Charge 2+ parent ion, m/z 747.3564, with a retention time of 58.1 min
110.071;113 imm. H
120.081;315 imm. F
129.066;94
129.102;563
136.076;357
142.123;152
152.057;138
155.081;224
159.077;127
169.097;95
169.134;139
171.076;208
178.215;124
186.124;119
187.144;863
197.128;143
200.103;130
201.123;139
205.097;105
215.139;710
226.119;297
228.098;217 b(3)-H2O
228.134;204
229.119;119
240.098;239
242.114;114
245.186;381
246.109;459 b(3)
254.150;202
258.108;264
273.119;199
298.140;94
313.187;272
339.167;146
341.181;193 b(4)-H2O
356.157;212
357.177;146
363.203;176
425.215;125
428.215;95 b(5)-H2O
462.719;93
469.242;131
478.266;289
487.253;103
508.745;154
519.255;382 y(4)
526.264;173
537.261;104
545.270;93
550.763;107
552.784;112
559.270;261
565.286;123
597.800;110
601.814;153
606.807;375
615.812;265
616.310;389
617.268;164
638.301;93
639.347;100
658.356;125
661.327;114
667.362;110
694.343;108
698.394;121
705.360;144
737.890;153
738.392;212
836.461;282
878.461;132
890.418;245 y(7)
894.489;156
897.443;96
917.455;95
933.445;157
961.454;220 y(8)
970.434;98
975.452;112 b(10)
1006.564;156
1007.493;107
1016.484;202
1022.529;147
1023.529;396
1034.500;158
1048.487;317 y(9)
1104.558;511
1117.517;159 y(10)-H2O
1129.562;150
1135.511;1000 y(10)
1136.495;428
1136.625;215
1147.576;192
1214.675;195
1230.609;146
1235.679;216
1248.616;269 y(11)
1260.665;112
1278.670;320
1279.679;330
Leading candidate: SGTISSASFHPQQF (high, 90%)
Modified residues: none | Elemental formula: C66H96N18O22 | Share of listed intensity explained: 19% | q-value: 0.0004 | Source protein: Phytanoyl-CoA dioxygenase, peroxisomal (PHYH, O14832) | Protein positions: 31-44 | Observed mass: 1492.698 Da

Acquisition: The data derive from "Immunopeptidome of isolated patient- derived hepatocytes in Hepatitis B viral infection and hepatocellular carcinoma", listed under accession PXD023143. The analysed material came from Homo sapiens. Sample details: extract: HLA-I bound peptides (immunoprecipitation). Proteolytic digestion was not part of the sample preparation. Fragmentation by HCD; spectra measured on Orbitrap Fusion Lumos.